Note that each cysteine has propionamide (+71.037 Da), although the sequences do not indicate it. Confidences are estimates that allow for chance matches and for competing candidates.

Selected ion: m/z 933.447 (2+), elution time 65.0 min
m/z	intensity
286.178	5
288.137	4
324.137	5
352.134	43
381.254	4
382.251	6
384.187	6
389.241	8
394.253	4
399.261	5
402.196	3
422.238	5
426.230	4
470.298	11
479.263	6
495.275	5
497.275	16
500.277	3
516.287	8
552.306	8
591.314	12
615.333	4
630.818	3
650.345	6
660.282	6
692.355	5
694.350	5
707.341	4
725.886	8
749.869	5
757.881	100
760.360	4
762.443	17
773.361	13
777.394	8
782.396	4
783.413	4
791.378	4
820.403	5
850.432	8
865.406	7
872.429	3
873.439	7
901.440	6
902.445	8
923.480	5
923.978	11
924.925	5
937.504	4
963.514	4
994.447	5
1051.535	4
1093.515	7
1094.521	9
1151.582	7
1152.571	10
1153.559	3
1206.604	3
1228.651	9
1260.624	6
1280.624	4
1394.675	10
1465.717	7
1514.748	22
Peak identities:
m/z 707.341: y6+
m/z 865.406: y8+
m/z 994.447: y9+
m/z 1093.515: y10+
m/z 1206.604: y11+
m/z 1514.748: y14+
m/z 757.881: y14++
m/z 352.134: b3+
m/z 660.282: b6+
m/z 773.361: b7+
m/z 872.429: b8+
m/z 760.360: y7-H2O+
m/z 324.137: a3+
m/z 901.440: p-CH4SO++
m/z 924.925: p-NH3++
m/z 422.238: int PPNI
m/z 650.345: int PPNIVE
m/z 1094.521: y10+ 13C
First choice: M[Oxidation]GFPPNIVESAAENM[Oxidation]VK (good, 90%)
PTMs: oxidation on M1 and oxidation on M15
Matched intensity: 46%
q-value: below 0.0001
Source protein: Succinate--CoA ligase [ADP-forming] subunit beta, mitochondrial (SUCLA2, Q9P2R7)
Position in protein: 226-242
Neutral mass: 1864.879 Da

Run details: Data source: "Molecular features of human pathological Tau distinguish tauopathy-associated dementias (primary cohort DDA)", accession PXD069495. Sampled organism(s): Homo sapiens. Sample conditions: material: cerebral cortex; clinical group: chronic traumatic encephalopathy; extract: sarkosyl-insoluble fraction. The digestion used trypsin. Instrument | timsTOF Pro.